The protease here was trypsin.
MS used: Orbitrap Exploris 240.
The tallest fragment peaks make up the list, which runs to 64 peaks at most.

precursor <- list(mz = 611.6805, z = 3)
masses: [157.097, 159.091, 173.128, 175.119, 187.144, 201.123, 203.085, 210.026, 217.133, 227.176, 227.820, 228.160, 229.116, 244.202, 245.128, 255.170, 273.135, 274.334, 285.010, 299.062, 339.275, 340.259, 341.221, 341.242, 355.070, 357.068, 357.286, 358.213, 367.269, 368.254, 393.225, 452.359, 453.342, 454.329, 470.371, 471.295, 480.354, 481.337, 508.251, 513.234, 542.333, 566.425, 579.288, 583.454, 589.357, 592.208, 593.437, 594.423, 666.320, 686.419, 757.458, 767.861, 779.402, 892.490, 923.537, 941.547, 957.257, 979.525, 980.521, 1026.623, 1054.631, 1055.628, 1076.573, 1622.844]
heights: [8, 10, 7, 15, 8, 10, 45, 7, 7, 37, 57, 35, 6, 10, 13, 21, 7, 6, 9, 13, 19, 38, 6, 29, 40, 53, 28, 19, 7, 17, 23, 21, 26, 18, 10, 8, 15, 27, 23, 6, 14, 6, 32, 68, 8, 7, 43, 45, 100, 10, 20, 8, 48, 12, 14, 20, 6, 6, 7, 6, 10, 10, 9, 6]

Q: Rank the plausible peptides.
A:
* SKPFLIAPSILSADFAR (high)

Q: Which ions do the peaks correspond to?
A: 175.119 y1 | 393.225 y3 | 508.251 y4 | 579.288 y5 | 666.320 y6 | 779.402 y7 | 892.490 y8 | 979.525 y9 | 1076.573 y10 | 157.097 b3++ | 686.419 b6 | 757.458 b7 | 941.547 b9 | 1054.631 b10 | 923.537 b9-H2O | 358.213 int PFL | 471.295 int PFLI | 542.333 int PFLIA | 980.521 y9 M+1 | 1055.628 b10 M+1